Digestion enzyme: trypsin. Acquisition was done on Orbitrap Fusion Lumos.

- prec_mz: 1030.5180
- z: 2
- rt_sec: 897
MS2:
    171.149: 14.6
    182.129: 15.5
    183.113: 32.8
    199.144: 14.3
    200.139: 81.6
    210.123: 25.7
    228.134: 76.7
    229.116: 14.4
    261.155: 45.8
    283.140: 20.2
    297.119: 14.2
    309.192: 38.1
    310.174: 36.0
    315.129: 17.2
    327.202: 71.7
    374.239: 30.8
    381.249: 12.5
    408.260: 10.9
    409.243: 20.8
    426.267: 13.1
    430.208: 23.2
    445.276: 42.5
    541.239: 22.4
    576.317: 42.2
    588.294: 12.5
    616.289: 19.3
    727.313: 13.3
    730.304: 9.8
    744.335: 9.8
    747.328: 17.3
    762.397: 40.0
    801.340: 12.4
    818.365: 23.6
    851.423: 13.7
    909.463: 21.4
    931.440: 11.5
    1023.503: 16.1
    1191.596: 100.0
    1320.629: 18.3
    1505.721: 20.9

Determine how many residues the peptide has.
19 amino acid residues.

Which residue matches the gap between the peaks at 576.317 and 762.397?
Peak-to-peak difference 186.080; matches tryptophan (W), residue mass 186.079.

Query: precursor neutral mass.
2059.021 Da = 2 × (m/z − 1.00728).

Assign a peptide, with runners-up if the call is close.
QVVVEGQEPANFWMALGGK [very high, 99%]

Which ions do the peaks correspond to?
VV-CO internal 171.149
VV internal 199.144
a2+ 200.139
b2-H2O+ 210.123
b2+ 228.134
VE internal 229.116
y3+ 261.155
PAN internal 283.140
EGQ-H2O internal 297.119
b3-H2O+ 309.192
b3-NH3+ 310.174
EGQ internal 315.129
b3+ 327.202
y4+ 374.239
b4-H2O+ 408.260
b4-NH3+ 409.243
b4+ 426.267
PANF internal 430.208
y5+ 445.276
y6+ 576.317
PANFW internal 616.289
PANFWM internal 747.328
y7+ 762.397
b8-H2O+ 851.423
y8+ 909.463
y9+ 1023.503
y11+ 1191.596
y12+ 1320.629
y14+ 1505.721

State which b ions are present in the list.
b2, b3 and b4.

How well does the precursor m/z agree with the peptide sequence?
The mass error is +0.8 ppm, as the calculated m/z is 1030.5171.